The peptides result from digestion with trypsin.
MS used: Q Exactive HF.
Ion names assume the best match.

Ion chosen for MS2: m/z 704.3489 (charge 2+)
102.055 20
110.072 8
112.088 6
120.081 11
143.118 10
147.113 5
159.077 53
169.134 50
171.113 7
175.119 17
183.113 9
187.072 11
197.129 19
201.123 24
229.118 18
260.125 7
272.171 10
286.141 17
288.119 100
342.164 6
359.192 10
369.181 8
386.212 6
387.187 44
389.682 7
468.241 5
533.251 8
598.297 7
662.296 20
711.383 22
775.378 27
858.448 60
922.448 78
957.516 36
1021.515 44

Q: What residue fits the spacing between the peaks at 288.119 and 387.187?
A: A gap of 99.068 fits valine (V), residue mass 99.068.

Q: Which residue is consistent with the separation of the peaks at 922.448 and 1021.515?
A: A residue mass of 99.068, that of valine (V), matches the observed gap of 99.067.

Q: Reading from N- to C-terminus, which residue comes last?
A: Residue: arginine (R).

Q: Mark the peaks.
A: 175.119 = y1; 272.171 = y2; 386.212 = y3; 533.251 = y4; 662.296 = y5; 775.378 = y6; 922.448 = y7; 1021.515 = y8; 159.077 = b2; 288.119 = b3; 387.187 = b4; 598.297 = y5-64; 711.383 = y6-64; 858.448 = y7-64; 957.516 = y8-64; 369.181 = b4-18; 468.241 = b5-18; 260.125 = a3; 359.192 = a4; 187.072 = internal GE; 201.123 = internal EV-28; 229.118 = internal EV; 286.141 = internal GEV; 102.055 = Imm-E; 112.088 = Imm-R-17; 120.081 = Imm-F

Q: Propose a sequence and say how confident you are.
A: TGEVVFIEM(+15.99)NPR
Match confidence: 99%

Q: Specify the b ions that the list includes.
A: b2, b3 and b4.

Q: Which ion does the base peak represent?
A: m/z 288.119 corresponds to b3, i.e. the first 3 residues (TGE), charge 1+.

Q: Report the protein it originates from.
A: Pyruvate carboxylase (NS220_04365, A0A147EZM8, Microbacterium testaceum), residues 285 to 296; the same sequence is also encoded elsewhere (other genes: 6).

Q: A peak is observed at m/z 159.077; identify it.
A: The ion observed at m/z 159.077 is b2. It represents the first 2 residues (TG), charge 1+.